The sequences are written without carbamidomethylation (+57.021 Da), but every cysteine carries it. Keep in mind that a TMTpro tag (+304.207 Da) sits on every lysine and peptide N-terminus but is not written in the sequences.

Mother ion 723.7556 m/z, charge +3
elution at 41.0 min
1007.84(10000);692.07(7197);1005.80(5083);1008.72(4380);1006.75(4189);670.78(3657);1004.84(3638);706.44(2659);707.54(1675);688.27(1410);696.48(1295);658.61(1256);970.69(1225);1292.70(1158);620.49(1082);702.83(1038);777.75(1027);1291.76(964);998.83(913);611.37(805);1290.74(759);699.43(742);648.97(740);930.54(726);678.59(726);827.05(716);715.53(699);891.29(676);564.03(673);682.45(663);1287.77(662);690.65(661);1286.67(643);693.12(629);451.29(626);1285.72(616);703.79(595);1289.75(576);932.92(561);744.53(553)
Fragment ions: 744.53 y6; 930.54 y8 +GE; 564.03 b5^2; 620.49 b6^2 +L; 648.97 b7^2 +G; 777.75 b9^2 +EQ; 827.05 b10^2 +V; 891.29 b11^2 +Q; 1286.67 y12-H2O
Top candidate: KQSSSLGEQVQTLR
Reliability: 0.90
Other candidates: -
Modified residues: only the fixed ones | Elemental formula: C80[13C]14H163N23[15N]4O30 | Precursor error: +1.8 ppm | Intensity explained: 10% | Backbone bonds with an ion: 7 of 13 | Species: Homo sapiens | Residues whose order the peaks leave open: K1-S5, T12-R14

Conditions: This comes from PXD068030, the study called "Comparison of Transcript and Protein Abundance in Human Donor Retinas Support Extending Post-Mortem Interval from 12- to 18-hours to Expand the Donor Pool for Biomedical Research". The origin of the sample is Homo sapiens. Sample conditions: material: retina (macular punch inferior to fovea); mixed in multiplex: post-mortem interval 12 h and 18 h, 7 donors; fraction: high pH fraction 29% acetonitrile. Peptides were produced with trypsin as the protease. These are CID spectra acquired on Orbitrap Eclipse. MS2 resolution: low (0.5 m/z tolerance).